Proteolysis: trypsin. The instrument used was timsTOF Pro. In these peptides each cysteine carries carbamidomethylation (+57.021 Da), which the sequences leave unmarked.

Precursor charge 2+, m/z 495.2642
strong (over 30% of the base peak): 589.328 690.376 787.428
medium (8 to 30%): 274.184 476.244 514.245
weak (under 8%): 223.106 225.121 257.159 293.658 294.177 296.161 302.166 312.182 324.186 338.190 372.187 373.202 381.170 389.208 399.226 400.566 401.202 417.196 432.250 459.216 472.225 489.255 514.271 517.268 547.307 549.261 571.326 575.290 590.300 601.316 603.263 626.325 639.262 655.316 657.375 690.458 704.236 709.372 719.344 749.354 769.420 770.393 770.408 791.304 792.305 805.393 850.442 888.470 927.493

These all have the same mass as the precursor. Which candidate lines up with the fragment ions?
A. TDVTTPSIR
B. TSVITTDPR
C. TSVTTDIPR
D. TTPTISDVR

D - TTPTISDVR. The number of matched b and y ions is 2 for A, 1 for B, 2 for C and 9 for D.

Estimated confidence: confident
Assignments:
m/z 257.159: y2-NH3
m/z 274.184: y2
m/z 372.187: y3-NH3
m/z 389.208: y3
m/z 401.202: b4
m/z 417.196: internal-TISD
m/z 459.216: y4-NH3
m/z 476.244: y4
m/z 514.245: internal-PTISD
m/z 589.328: y5
m/z 601.316: b6
m/z 690.376: y6
m/z 769.420: y7-H2O
m/z 770.408: y7-NH3
m/z 787.428: y7
m/z 888.470: y8